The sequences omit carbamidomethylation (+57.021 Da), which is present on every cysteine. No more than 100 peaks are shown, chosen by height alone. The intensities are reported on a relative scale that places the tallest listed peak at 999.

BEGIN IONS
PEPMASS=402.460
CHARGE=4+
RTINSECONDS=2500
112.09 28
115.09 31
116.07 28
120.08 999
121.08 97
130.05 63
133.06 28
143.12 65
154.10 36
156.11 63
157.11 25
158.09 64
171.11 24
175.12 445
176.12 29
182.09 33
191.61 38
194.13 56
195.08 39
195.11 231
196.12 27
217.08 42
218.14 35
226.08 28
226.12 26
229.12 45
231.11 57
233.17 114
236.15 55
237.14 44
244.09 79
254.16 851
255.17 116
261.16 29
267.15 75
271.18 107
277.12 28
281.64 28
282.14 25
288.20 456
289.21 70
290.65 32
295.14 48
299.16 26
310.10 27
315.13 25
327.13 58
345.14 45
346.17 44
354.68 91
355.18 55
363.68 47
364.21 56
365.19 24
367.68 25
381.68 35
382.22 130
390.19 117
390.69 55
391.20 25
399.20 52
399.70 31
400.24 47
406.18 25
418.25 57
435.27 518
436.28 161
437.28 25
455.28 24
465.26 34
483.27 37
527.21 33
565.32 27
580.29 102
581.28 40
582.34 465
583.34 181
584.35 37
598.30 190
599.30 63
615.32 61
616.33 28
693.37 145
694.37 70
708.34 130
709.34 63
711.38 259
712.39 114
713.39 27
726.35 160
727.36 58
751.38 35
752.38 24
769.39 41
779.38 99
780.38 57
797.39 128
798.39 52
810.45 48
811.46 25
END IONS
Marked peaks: y1+ 175.12, y2+ 288.20, y3+ 435.27, y3++ 218.14, y4+ 582.34, y5+ 711.38, y6+ 810.45, b2+ 254.16, b3+ 382.22, b3++ 191.61, b4+ 483.27, b5+ 598.30, b6+ 726.35, b6++ 363.68, b7+ 797.39, b7++ 399.20, y1-H2O+ 157.11, y1-NH3+ 158.09, y2-NH3+ 271.18, y3-NH3+ 418.25, y4-NH3+ 565.32, y5-H2O+ 693.37, b2-H2O+ 236.15, b2-NH3+ 237.14, b3-NH3+ 365.19, b4-H2O+ 465.26, b5-H2O+ 580.29, b5-H2O++ 290.65, b6-H2O+ 708.34, b6-H2O++ 354.68, b7-H2O+ 779.38, b7-H2O++ 390.19, a4+ 455.28, a7+ 769.39, int AV-CO 143.12, int AV 171.11, int TD 217.08, int PQ 226.12, int VE 229.12, int FI-CO 233.17, int DQ 244.09, int FI 261.16, int FF-CO 267.15, int EF 277.12, int FF 295.14, int DQA 315.13, int QTD-H2O 327.13, int QTD 345.14, Imm-R-NH3 112.09, Imm-F 120.08, Imm-F isotope 121.08, y1+ isotope 176.12, b2+ isotope 255.17, y2+ isotope 289.21, b6-H2O++ isotope 355.18, b7-H2O++ isotope 390.69, b7-H2O++ 2nd isotope 391.20, b7++ isotope 399.70, y3+ isotope 436.28, y3+ 2nd isotope 437.28, y4+ isotope 583.34, y4+ 2nd isotope 584.35, b5+ isotope 599.30, y5-H2O+ isotope 694.37, b6-H2O+ isotope 709.34, y5+ isotope 712.39, y5+ 2nd isotope 713.39, b6+ isotope 727.36, b7-H2O+ isotope 780.38, b7+ isotope 798.39, y6+ isotope 811.46
Candidate sequences:
  RPQTDQAVEFFIR, 90%
Theoretical neutral mass: 1605.8263 Da
Protein's organism: Homo sapiens
Residues the ladder does not order: R1-P2

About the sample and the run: Sample organism: Homo sapiens. Proteins were subjected to digestion with trypsin. Frag. method: HCD.